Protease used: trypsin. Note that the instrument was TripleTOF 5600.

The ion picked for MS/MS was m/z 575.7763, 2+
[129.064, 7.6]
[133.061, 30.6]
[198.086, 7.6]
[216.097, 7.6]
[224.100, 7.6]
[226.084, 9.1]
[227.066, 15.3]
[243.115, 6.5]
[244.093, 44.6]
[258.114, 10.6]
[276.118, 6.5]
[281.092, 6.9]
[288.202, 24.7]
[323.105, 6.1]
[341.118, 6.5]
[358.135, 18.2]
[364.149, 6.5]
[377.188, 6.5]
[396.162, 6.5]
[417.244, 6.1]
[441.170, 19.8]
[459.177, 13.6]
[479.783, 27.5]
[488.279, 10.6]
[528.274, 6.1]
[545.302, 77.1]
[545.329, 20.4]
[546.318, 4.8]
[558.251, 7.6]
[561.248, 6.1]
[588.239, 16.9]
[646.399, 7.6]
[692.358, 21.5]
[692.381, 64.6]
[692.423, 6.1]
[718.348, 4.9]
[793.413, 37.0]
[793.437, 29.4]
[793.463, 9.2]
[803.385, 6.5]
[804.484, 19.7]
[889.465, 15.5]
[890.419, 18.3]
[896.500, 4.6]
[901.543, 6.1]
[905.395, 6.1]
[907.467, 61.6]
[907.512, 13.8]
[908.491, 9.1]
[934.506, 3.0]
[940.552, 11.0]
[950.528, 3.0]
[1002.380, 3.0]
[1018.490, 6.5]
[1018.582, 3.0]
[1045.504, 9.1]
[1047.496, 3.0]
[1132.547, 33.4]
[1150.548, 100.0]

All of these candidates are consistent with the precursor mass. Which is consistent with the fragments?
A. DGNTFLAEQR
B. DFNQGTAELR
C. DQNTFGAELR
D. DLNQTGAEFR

C fits best. The counts of b and y ions that match are 0 for A, 3 for B, 10 for C and 0 for D.

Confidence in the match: 99%
Identified fragments: internal GA = 129.064 | a2 = 216.097 | b2-H2O = 226.084 | b2-NH3 = 227.066 | b2 = 244.093 | y2 = 288.202 | b3 = 358.135 | y3 = 417.244 | b4-H2O = 441.170 | b4 = 459.177 | y4 = 488.279 | y5-NH3 = 528.274 | y5 = 545.302 | b5-H2O = 588.239 | y6 = 692.381 | y7 = 793.413 | y8-H2O = 889.465 | y8-NH3 = 890.419 | y8 = 907.467 | y9-NH3 = 1018.490 | p = 1150.548